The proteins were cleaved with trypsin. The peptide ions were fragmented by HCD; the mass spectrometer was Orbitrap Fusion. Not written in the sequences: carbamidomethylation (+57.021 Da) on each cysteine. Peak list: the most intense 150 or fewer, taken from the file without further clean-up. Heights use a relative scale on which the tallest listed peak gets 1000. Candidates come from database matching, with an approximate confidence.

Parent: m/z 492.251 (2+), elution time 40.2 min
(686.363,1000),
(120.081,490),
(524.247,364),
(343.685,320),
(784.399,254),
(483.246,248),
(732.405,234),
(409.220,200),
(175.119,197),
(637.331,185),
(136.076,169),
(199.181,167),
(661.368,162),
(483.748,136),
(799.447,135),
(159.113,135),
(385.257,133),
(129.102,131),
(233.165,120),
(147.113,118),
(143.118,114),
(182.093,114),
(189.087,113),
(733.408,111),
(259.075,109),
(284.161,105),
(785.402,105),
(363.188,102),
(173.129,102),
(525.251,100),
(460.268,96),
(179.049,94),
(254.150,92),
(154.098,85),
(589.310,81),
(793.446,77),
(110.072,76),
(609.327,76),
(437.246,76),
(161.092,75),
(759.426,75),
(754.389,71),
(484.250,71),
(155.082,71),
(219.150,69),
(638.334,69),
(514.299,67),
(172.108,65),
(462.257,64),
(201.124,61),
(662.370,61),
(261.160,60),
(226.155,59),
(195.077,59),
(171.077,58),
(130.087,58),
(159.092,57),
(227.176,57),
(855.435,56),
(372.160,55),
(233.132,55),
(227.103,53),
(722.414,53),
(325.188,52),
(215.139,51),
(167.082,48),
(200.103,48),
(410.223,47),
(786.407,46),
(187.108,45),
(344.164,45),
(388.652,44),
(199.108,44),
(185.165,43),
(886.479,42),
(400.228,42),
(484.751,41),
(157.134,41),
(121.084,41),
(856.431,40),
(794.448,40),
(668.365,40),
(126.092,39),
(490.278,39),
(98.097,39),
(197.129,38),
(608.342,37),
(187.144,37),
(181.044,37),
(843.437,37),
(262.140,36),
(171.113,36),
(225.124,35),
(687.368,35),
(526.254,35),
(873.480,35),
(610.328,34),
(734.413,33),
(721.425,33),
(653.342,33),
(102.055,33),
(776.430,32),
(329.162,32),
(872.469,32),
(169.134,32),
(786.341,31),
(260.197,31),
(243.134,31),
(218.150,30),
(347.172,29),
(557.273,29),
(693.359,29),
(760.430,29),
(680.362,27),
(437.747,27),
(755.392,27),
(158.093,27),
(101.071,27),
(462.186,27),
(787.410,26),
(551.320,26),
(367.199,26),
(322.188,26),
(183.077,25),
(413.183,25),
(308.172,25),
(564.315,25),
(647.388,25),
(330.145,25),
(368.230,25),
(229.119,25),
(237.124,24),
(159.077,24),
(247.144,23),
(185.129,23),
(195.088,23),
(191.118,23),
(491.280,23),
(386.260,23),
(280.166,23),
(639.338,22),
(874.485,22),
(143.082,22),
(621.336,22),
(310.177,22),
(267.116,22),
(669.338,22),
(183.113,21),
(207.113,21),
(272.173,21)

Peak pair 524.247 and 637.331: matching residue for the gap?
Peak-to-peak difference 113.084; matches leucine or isoleucine (L/I), residue mass 113.084.

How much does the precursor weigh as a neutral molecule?
982.487 Da [(m/z − 1.00728) × 2].

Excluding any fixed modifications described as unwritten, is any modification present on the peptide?
No, there is none to report.

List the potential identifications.
QAFIDSFR
Est. probability: 90%
Could also be: QAFIDAYR 5%
Another sequence also explains some of the peaks.

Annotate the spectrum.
[(101.071, "a1+"), (120.081, "imm. F"), (121.084, "imm. F isotope"), (158.093, "y1-NH3+"), (172.108, "a2+"), (175.119, "y1+"), (182.093, "b2-H2O+"), (183.077, "b2-NH3+"), (200.103, "b2+"), (322.188, "y2+"), (329.162, "b3-H2O+"), (330.145, "b3-NH3+"), (347.172, "b3+"), (409.220, "y3+"), (410.223, "y3+ isotope"), (483.246, "parent-H2O++"), (483.748, "parent-H2O++ isotope"), (484.250, "parent-H2O++ 2nd isotope"), (484.751, "parent-H2O++ 3rd isotope"), (524.247, "y4+"), (525.251, "y4+ isotope"), (526.254, "y4+ 2nd isotope"), (557.273, "b5-H2O+"), (637.331, "y5+"), (638.334, "y5+ isotope"), (639.338, "y5+ 2nd isotope"), (784.399, "y6+"), (785.402, "y6+ isotope"), (786.407, "y6+ 2nd isotope"), (787.410, "y6+ 3rd isotope"), (855.435, "y7+")]

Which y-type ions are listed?
y1, y2, y3, y4, y5, y6 and y7.